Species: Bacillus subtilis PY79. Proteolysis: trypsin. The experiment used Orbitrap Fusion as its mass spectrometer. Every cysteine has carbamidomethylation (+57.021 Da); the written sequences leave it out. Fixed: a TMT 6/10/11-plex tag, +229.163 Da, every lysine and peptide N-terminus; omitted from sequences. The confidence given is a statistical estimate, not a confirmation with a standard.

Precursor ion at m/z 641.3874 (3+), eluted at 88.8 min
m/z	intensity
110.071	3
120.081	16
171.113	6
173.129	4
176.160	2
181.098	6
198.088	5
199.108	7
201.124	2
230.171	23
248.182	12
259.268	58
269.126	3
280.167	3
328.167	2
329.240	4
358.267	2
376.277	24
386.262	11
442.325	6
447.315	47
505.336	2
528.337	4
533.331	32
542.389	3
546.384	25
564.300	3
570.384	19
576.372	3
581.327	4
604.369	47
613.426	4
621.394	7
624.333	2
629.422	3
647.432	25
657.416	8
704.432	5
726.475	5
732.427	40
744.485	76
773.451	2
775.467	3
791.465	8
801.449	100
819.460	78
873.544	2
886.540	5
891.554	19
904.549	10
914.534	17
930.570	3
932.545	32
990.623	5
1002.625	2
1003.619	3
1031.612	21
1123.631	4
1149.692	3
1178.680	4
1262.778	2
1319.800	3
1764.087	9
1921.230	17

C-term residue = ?
K (lysine).

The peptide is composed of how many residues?
It contains 14 residues.

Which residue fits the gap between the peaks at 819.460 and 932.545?
Peak-to-peak difference 113.085; matches leucine or isoleucine (L/I), residue mass 113.084.

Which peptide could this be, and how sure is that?
GVFAQSIVFPTVAK (almost certain, 99%)

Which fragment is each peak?
imm F at 120.081; int(VA) at 171.113; int(SI-CO) at 173.129; int(PT-H2O) at 181.098; int(PT) at 199.108; int(SI) at 201.124; whole tag at 230.171; a2 at 358.267; y1 at 376.277; b2 at 386.262; y2 at 447.315; a3 at 505.336; b3 at 533.331; y3 at 546.384; a4 at 576.372; b4 at 604.369; y4-H2O at 629.422; y4 at 647.432; a5 at 704.432; y5-H2O at 726.475; b5 at 732.427; y5 at 744.485; a6 at 791.465; b6-H2O at 801.449; b6 at 819.460; y6-H2O at 873.544; y6 at 891.554; a7 at 904.549; b7-H2O at 914.534; b7 at 932.545; y7 at 990.623; a8 at 1003.619; b8 at 1031.612; b9 at 1178.680

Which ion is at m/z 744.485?
m/z 744.485 is identified as y5, representing the last 5 residues (PTVAK), charge 1+.